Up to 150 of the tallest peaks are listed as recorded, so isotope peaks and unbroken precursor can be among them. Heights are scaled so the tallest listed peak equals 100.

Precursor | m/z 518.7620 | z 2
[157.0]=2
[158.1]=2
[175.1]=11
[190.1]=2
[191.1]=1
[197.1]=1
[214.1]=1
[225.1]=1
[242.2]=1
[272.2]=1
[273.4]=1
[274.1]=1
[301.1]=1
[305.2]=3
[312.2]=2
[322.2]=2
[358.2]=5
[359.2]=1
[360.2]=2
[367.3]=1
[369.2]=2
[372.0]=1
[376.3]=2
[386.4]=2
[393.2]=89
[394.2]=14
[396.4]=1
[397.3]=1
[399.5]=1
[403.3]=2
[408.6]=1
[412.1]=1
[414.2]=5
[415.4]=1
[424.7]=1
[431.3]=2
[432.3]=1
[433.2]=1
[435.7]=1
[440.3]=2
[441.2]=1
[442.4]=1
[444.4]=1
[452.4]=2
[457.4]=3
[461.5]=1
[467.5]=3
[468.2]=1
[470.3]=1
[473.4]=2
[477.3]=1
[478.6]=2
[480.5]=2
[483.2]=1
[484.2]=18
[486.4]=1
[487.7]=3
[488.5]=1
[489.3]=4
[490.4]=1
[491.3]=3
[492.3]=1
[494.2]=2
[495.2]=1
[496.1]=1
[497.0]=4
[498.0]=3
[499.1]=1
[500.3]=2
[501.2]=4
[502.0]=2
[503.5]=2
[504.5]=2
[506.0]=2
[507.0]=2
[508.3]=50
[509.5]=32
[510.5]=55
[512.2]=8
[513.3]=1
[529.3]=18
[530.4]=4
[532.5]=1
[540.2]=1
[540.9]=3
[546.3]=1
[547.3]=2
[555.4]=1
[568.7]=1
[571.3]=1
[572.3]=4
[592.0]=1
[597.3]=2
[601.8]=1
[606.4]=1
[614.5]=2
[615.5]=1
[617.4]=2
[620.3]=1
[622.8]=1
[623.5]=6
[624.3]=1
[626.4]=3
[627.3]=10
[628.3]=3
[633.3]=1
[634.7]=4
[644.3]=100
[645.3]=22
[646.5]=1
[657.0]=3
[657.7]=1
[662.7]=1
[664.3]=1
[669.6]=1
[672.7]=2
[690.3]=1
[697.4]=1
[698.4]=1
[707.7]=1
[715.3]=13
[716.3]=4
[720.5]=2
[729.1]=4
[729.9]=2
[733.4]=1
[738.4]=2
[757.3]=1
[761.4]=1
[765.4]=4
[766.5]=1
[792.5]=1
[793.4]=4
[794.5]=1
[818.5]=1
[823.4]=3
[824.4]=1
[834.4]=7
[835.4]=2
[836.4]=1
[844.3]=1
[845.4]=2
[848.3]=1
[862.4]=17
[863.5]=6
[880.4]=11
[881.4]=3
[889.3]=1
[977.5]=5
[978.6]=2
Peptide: RGSLDDAFR
Confidence: 99%
Precursor error: -0.3 ppm; Matched intensity: 60%; Bond coverage: 6 of 8; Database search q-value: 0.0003; Measured neutral mass: 1035.509 Da; Stretches of unproven order: S3-D5
Peak assignments:
y1-NH3	158.1
y1	175.1
y2-NH3	305.2
y3	393.2
y3 13C	394.2
y4-NH3	491.3
y4-NH3 13C	492.3
y4	508.3
prec-H2O 2+	509.5
b5-NH3	512.2
b5-NH3 13C	513.3
b5	529.3
b5 13C	530.4
b6-H2O	626.4
b6-NH3	627.3
b6-NH3 13C	628.3
b6	644.3
b6 13C	645.3
b7	715.3
b7 13C	716.3
y7	823.4
y7 13C	824.4
a8	834.4
b8	862.4
y8	880.4
y8 13C	881.4

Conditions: Protein digestion was performed with trypsin. Acquisition details: instrument LTQ Orbitrap, fragmentation CID. Low-resolution MS/MS; allow 0.5 m/z on fragment masses.